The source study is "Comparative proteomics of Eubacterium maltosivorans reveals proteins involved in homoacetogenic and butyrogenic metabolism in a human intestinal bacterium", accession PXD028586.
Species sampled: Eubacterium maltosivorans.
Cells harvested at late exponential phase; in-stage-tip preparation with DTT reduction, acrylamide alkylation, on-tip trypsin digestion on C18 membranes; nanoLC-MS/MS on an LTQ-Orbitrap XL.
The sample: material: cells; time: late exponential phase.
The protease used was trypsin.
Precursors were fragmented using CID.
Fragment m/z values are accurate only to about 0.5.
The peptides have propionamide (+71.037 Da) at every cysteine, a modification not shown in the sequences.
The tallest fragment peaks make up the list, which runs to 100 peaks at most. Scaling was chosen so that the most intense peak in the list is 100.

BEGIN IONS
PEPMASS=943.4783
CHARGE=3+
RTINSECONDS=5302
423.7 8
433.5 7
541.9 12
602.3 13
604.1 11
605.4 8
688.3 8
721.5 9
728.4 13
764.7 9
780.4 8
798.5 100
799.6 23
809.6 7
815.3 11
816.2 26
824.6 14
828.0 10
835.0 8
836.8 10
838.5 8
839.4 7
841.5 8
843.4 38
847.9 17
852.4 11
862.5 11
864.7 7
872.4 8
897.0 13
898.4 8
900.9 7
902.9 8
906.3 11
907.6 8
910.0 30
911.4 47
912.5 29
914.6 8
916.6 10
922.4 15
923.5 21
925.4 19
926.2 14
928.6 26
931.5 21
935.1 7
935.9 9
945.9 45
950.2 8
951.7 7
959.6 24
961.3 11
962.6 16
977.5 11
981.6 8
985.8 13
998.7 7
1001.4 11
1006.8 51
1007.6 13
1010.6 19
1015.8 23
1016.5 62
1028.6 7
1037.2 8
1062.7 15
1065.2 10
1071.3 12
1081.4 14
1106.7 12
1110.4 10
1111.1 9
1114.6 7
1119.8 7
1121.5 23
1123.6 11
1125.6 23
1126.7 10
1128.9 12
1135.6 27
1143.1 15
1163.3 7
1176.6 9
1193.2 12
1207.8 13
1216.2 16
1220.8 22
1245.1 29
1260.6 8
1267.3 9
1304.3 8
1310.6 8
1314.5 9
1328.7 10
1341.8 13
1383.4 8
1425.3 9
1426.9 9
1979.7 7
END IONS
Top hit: IVQSMEKPGDNCTGTADVLPLEAQIK (very high)
Theoretical neutral mass: 2827.4096 Da | Mass error: +1.2 ppm | Bond coverage: 12 of 25 | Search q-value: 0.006
Marked peaks: 688.3 b6 | 728.4 y14²⁺ | 780.4 y7-H2O | 798.5 y7 | 799.6 y7 iso1 | 815.3 y15²⁺ | 816.2 b7 | 843.4 b16-H2O²⁺ | 852.4 b16²⁺ | 872.4 y16²⁺ | 900.9 b17-H2O²⁺ | 910.0 b17²⁺ | 911.4 y8 | 912.5 y8 iso1 | 959.6 b18²⁺ | 1006.8 y19²⁺ | 1010.6 y9 | 1016.5 b19²⁺ | 1071.3 y20²⁺ | 1121.5 b21²⁺ | 1125.6 y10 | 1126.7 y10 iso1 | 1135.6 y21²⁺ | 1176.6 b22-H2O²⁺ | 1341.8 b25²⁺